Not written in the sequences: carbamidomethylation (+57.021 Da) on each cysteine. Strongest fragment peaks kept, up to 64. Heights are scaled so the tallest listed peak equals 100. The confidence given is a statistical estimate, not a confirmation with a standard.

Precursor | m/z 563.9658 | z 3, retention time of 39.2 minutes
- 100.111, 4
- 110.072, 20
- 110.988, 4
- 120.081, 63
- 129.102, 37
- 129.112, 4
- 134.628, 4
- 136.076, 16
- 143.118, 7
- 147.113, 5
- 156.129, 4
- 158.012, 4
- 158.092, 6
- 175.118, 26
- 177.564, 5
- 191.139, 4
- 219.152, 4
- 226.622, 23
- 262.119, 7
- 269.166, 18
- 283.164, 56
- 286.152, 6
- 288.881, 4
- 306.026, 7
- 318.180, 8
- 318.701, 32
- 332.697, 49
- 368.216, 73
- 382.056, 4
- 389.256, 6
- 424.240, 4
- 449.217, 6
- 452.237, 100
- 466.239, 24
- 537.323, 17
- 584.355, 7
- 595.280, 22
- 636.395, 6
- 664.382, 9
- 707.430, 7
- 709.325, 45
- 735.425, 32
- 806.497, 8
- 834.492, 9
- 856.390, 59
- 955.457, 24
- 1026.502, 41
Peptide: SRAHLVAVFNEYQR (very strong, 99%)
Mods: none | Chemical formula: C75H116N24O21 | Calculated monoisotopic mass: 1688.8747 Da | Precursor error: +0.5 ppm | Intensity explained: 81% | Species: Homo sapiens | Precursor neutral mass: 1688.876 Da
What each peak is: imm(H) (110.07), imm(F) (120.08), imm(R) (129.11), imm(Y) (136.08), b3^2+ (158.09), y1 (175.12), b4^2+ (226.62), int. FN (262.12), b5^2+ (283.16), y2-NH3 (286.15), int. AVF (318.18), b6^2+ (332.70), b7^2+ (368.22), a4 (424.24), y3-NH3 (449.22), b4 (452.24), y3 (466.24), y4 (595.28), a6 (636.40), b6 (664.38), a7 (707.43), y5 (709.33), b7 (735.43), a8 (806.50), b8 (834.49), y6 (856.39), y7 (955.46), y8 (1026.50)

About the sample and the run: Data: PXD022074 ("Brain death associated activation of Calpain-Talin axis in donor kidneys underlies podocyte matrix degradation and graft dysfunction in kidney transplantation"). Species sampled: Homo sapiens. Sample conditions: run type: fraction series; material: kidney cortex biopsy, pooled; fraction: gel slice 13. The peptides result from digestion with trypsin. These spectra were measured on Q Exactive HF.